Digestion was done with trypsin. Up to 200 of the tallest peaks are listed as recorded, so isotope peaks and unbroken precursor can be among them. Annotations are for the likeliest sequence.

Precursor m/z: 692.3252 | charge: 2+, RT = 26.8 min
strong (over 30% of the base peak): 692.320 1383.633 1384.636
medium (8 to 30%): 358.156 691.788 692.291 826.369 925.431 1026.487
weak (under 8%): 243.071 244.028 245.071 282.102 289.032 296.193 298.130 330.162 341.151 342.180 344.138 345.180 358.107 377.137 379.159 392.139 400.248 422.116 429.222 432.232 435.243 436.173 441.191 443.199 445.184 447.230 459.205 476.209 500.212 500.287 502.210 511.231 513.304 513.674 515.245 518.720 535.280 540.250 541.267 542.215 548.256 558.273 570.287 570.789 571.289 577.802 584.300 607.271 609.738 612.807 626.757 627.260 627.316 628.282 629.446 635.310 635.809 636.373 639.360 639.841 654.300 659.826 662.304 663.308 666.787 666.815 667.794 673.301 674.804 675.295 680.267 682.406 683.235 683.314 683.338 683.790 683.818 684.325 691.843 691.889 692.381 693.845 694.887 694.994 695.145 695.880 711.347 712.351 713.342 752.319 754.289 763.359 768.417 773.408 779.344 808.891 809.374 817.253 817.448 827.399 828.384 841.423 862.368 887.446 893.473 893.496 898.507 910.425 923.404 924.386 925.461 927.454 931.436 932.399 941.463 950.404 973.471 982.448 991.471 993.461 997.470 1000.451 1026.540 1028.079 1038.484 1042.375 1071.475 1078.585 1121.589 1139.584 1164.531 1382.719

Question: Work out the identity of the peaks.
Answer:
435.243 → y3 +C(cam)KK
711.347 → y5 +EF
826.369 → y6 +D
925.431 → y7 +V
1026.487 → y8 +T
1139.584 → y9 +I
570.287 → y9^2
245.071 → b2 +DE
358.156 → b3 +I
459.205 → b4 +T
558.273 → b5 +V
673.301 → b6 +D
441.191 → b4-H2O
330.162 → a3
683.314 → prec-H2O^2
683.818 → prec-NH3^2
692.320 → prec^2
1383.633 → prec
392.139 → int(DEF)
570.789 → y9^2 iso1
571.289 → y9^2 iso2
712.351 → y5 iso1
1384.636 → prec iso1

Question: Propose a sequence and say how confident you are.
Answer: DEITVDEFC(cam)KK, 99%

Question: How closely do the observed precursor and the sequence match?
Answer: Error -2.1 ppm vs. calculated m/z 692.3267.

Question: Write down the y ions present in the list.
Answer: y3, y5, y6, y7, y8 and y9.